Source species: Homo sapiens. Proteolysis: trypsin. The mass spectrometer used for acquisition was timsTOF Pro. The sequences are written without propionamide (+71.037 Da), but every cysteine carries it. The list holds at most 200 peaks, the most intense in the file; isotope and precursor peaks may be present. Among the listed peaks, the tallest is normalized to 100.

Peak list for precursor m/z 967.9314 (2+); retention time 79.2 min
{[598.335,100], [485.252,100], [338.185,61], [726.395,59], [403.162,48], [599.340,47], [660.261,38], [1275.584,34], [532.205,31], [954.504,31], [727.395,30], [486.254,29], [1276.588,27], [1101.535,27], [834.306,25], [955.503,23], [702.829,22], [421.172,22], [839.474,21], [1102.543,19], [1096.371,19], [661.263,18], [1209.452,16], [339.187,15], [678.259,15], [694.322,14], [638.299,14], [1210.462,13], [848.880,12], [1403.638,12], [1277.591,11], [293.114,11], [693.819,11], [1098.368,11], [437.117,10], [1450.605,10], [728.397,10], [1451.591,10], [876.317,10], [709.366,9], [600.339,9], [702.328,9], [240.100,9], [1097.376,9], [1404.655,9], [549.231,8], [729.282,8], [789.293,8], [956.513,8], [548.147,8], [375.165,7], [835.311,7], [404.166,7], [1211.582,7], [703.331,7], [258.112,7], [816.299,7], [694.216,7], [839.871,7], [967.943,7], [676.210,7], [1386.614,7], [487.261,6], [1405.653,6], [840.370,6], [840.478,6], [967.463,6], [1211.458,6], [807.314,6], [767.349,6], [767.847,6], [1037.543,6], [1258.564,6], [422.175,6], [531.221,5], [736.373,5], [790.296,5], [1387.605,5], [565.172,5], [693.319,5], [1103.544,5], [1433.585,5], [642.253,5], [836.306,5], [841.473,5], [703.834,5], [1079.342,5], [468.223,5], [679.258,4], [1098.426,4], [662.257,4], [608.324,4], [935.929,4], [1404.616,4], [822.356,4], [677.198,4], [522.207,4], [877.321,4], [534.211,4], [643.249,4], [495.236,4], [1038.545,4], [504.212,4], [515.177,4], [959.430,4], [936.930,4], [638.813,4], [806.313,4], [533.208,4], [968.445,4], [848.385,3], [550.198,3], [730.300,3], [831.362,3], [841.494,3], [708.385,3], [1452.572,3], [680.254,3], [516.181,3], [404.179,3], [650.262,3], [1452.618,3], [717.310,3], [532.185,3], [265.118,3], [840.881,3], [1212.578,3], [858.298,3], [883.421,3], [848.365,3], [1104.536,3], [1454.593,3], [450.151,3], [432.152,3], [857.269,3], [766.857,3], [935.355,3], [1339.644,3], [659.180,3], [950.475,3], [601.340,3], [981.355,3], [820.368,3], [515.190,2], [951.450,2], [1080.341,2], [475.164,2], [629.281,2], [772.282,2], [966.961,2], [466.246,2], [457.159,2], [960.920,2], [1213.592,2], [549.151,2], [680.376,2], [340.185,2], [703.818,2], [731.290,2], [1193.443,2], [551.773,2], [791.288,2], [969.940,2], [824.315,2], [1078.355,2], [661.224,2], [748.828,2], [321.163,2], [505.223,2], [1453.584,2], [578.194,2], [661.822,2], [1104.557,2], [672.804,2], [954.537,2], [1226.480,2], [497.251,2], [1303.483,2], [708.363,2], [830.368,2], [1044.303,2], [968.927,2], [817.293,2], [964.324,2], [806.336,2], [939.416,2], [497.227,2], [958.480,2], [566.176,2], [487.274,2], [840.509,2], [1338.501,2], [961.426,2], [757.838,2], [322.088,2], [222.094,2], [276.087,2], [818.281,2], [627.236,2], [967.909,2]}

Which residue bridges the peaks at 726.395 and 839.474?
The gap comes to 113.079. The residue that fits is leucine or isoleucine (L/I), residue mass 113.084.

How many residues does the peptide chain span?
Its length is 14 residues.

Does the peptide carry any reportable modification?
Yes, it has cyclisation to pyroglutamate on the N-terminus and oxidation on M7.

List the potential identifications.
[-17.0265]-QQYEQCM[+15.9949]DLQLFYR
Confidence: confident

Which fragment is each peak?
b2 = 240.100; internal YE-28 = 265.118; internal YE = 293.114; internal CM[+15.9949] = 322.088; y2 = 338.185; y2 M+1 = 339.187; a3 = 375.165; b3 = 403.162; b3 M+1 = 404.166; internal QYE = 421.172; internal QYE M+1 = 422.175; internal CM[+15.9949]D = 437.117; internal QCM[+15.9949] = 450.151; y3-17 = 468.223; y3 = 485.252; y3 M+1 = 486.254; y3 M+2 = 487.261; a4 = 504.212; b4-17 = 515.177; b4 = 532.205; b4 M+1 = 533.208; internal QYEQ = 549.231; internal CM[+15.9949]DL = 550.198; internal QCM[+15.9949]D = 565.172; internal QCM[+15.9949]D M+1 = 566.176; y4 = 598.335; y4 M+1 = 599.340; y4 M+2 = 600.339; y4 M+3 = 601.340; y9-18^2+ = 629.281; y9^2+ = 638.299; b5-18 = 642.253; b5-17 = 643.249; b5 = 660.261; b5 M+1 = 661.263; y10-18^2+ = 693.319; y10-17^2+ = 693.819; y10-17^2+ M+1 = 694.322; y10^2+ = 702.328; y5-17 = 709.366; y5 = 726.395; y5 M+1 = 727.395; y5 M+2 = 728.397; y11-18^2+ = 757.838; y11^2+ = 766.857; a6 = 806.313; b6-18 = 816.299; b6 = 834.306; b6 M+1 = 835.311; y6 = 839.474; y12-17^2+ = 839.871; y12-17^2+ M+1 = 840.370; y6 M+1 = 840.478; y12^2+ = 848.385; p-64^2+ = 935.929; y7 = 954.504; y7 M+1 = 955.503; y7 M+2 = 956.513; p-17^2+ = 959.430; b7-17 = 964.324; b7 = 981.355; y8-64 = 1037.543; y8-64 M+1 = 1038.545; b8-18 = 1078.355; b8-17 = 1079.342; b8-17 M+1 = 1080.341; b8 = 1096.371; b8 M+1 = 1097.376; y8 = 1101.535; y8 M+1 = 1102.543; y8 M+2 = 1103.544; b9 = 1209.452; b9 M+1 = 1210.462; b9 M+2 = 1211.458; y9-64 = 1211.582; y9-64 M+1 = 1212.578; y9-64 M+2 = 1213.592; y9-17 = 1258.564; y9 = 1275.584; y9 M+1 = 1276.588; y9 M+2 = 1277.591; y10-64 = 1339.644; y10-17 = 1386.614; y10-17 M+1 = 1387.605; y10 = 1403.638; b11-17 = 1433.585; b11 = 1450.605

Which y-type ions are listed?
y2, y3, y4, y5, y6, y7, y8, y9, y10, y11 and y12.

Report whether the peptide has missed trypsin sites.
There are none.

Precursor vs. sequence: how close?
The expected m/z is 967.9242, making the error +7.4 ppm.

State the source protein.
Spectrin alpha chain, non-erythrocytic 1 (SPTAN1, Q13813), residues 461 to 474.